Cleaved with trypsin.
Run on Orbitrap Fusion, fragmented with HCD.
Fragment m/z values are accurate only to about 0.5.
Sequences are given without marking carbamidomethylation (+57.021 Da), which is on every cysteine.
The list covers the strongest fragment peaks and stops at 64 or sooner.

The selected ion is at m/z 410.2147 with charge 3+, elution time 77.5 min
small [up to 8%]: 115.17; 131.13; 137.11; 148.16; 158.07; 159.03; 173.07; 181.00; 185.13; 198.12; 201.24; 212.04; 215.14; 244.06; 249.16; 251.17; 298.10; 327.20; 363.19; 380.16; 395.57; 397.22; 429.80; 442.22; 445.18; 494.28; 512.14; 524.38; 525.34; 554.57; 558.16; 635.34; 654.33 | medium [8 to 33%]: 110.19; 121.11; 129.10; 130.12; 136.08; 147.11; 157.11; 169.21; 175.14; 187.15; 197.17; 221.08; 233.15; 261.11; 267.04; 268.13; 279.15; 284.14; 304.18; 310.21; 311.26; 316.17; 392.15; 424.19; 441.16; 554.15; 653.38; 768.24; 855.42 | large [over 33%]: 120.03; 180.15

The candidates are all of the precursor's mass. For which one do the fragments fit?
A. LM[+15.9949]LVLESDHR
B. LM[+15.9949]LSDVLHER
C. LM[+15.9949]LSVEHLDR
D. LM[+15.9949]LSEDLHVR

B, that is, LM[+15.9949]LSDVLHER.

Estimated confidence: 99%
Labelled peaks:
110.19 → immonium H
157.11 → y1-H2O+
175.14 → y1+
221.08 → y3++
233.15 → a2+
261.11 → b2+
304.18 → y2+
327.20 → y5++
424.19 → y3-NH3+
441.16 → y3+
442.22 → y3+ iso1
635.34 → y5-H2O+
653.38 → y5+
654.33 → y5+ iso1
855.42 → y7+